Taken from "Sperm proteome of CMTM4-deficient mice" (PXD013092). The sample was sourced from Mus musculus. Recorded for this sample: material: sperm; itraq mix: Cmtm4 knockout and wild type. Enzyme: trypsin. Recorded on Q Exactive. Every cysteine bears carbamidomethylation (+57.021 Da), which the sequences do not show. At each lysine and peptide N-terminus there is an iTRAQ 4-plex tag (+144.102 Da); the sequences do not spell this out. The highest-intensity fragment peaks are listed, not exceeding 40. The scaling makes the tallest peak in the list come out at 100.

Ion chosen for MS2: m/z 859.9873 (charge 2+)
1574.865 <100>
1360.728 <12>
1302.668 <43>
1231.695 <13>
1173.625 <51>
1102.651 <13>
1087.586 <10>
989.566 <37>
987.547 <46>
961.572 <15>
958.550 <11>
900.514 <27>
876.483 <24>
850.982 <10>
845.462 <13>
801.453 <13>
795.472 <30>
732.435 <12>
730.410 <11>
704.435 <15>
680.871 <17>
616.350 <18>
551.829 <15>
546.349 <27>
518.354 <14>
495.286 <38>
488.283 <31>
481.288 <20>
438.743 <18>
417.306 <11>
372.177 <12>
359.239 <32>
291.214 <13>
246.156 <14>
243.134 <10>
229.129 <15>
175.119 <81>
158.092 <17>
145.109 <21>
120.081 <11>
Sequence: KEWSGLLEELAR (99%)
Mods: only the fixed ones; Calculated monoisotopic mass: 1717.9607 Da; Bonds covered: 11 of 11; Organism: Mus musculus; Neutral mass: 1717.960 Da; Order taken from the database: none
Marked peaks:
y1: 175.119
y10: 1173.625
y9: 987.547
y11: 1302.668
b6++: 495.286
b6: 989.566
y3: 359.239
y4: 488.283
b2: 546.349
y8: 900.514
b5: 876.483
tag ion: 145.109
b8++: 616.350
b9++: 680.871
y1-NH3: 158.092
a3: 704.435
b7++: 551.829
a6: 961.572
y2-NH3: 229.129
y2: 246.156
a2: 518.354
b8: 1231.695
b7: 1102.651
b4-H2O: 801.453
b3: 732.435
b9: 1360.728
internal LEE: 372.177
y6: 730.410
b1: 417.306
precursor-H2O++: 850.982
internal LE: 243.134